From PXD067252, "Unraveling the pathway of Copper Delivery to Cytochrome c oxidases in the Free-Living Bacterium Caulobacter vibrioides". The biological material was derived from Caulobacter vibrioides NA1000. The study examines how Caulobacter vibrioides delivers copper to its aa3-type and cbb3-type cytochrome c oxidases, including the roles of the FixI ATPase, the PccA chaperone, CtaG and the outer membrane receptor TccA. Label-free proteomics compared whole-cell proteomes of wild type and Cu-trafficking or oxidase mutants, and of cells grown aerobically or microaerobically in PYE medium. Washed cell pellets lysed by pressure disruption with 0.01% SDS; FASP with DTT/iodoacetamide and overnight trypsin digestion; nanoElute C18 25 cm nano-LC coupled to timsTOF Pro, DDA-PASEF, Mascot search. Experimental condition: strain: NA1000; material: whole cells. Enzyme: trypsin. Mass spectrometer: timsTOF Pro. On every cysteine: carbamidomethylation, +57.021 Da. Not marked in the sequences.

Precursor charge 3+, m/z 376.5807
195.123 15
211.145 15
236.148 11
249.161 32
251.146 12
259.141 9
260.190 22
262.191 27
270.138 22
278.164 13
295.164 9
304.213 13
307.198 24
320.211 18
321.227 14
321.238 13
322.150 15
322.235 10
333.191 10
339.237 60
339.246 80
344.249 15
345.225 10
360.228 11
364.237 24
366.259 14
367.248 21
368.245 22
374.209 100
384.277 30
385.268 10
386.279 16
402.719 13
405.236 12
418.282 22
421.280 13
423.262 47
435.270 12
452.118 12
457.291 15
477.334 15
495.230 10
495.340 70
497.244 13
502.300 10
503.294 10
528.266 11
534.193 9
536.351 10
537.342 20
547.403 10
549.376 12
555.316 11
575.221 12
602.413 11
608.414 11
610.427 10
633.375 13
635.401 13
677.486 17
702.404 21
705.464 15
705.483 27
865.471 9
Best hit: RPIKPIYIK
Chance of being right: 95%
Modifications: none | Formula: C55H94N14O11 | Mass error: -2.1 ppm | Share of listed intensity explained: 32% | Protein match: HicA-related toxin-antitoxin protein (CCNA_03983, A0A0H3IXU9) | Taxon: Caulobacter vibrioides | Precursor neutral mass: 1126.720 Da
Marked peaks: b2-18 (236.148); a3 (339.246); b3 (367.248); internal PIY (374.209); y3 (423.262); b4-18 (477.334); b4 (495.340); y4 (536.351); a6 (677.486); b6 (705.483)